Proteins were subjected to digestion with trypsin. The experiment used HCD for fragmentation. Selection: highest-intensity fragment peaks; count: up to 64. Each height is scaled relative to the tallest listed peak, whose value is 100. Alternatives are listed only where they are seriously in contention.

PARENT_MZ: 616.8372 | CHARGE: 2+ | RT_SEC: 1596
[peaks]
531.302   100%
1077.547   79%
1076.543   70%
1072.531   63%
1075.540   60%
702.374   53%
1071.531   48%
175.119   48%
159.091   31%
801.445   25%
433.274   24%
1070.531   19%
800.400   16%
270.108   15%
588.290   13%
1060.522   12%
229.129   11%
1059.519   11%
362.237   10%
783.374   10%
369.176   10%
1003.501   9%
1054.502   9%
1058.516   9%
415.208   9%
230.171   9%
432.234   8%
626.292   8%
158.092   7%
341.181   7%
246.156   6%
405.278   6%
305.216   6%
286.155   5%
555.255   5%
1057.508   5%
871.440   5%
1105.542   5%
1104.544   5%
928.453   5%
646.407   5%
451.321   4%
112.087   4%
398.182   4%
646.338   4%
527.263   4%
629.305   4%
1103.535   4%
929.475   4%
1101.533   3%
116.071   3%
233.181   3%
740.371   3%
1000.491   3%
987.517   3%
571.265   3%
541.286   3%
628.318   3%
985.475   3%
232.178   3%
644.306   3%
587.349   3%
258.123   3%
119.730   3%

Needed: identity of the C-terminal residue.
Arginine, R.

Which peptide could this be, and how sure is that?
1. [TMTpro]-GAPGDVWAR, 0.99

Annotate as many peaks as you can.
- y4, 531.30
- b5, 702.37
- y1, 175.12
- W immonium, 159.09
- b6, 801.45
- b2, 433.27
- y7, 800.40
- int. PGD, 270.11
- y2-NH3, 229.13
- b1, 362.24
- y7-NH3, 783.37
- int. PGDV, 369.18
- y3-NH3, 415.21
- y3, 432.23
- int. PGDVWA, 626.29
- y1-NH3, 158.09
- y2, 246.16
- a2, 405.28
- tag ion, 305.22
- int. VW, 286.16
- int. PGDVW, 555.26
- y8, 871.44
- R-NH3 immonium, 112.09
- y5, 646.34
- y5-NH3, 629.31
- b7, 987.52
- y5-H2O, 628.32
- b4, 587.35
- int. WA, 258.12

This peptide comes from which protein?
Beta-1,3-galactosyltransferase 6 (B3GALT6, Q96L58), residues 85 to 93.

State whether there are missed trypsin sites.
None.